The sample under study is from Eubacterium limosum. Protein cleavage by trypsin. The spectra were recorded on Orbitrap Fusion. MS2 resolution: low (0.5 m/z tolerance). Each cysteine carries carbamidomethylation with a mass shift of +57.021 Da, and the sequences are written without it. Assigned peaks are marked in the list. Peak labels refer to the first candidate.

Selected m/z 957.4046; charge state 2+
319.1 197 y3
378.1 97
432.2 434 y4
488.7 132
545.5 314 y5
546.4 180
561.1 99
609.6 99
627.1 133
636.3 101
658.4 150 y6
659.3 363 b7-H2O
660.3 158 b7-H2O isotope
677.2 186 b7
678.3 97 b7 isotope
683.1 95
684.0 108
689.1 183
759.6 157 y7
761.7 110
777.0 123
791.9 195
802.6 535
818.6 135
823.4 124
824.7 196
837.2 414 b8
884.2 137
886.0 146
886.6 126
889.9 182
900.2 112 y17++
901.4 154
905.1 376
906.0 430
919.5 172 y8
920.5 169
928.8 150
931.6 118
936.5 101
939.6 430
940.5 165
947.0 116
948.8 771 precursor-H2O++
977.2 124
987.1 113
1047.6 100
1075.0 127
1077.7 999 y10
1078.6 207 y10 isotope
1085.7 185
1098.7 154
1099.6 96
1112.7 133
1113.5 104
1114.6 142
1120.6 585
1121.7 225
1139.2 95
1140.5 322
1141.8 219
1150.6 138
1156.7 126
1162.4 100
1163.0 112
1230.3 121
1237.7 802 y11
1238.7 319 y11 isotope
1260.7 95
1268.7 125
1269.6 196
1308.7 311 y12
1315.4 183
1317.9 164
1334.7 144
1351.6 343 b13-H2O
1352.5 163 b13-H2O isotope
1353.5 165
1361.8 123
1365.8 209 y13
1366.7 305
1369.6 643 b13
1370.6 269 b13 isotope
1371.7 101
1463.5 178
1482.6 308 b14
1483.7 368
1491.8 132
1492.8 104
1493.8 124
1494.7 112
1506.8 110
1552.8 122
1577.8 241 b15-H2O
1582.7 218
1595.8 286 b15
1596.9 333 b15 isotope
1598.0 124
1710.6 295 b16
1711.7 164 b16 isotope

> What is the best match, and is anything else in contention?
* DGCSEGACGTCTIIIDGK - 0.99

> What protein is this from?
Selenium-dependent xanthine dehydrogenase (xdh, A0ABT5UPW7), residues 34 to 51; it is shared, with other genes numbering 2.

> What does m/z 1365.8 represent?
The ion observed at m/z 1365.8 is y13. It represents the last 13 residues (GACGTCTIIIDGK), charge 1+.

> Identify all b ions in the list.
b7, b8, b13, b14, b15 and b16.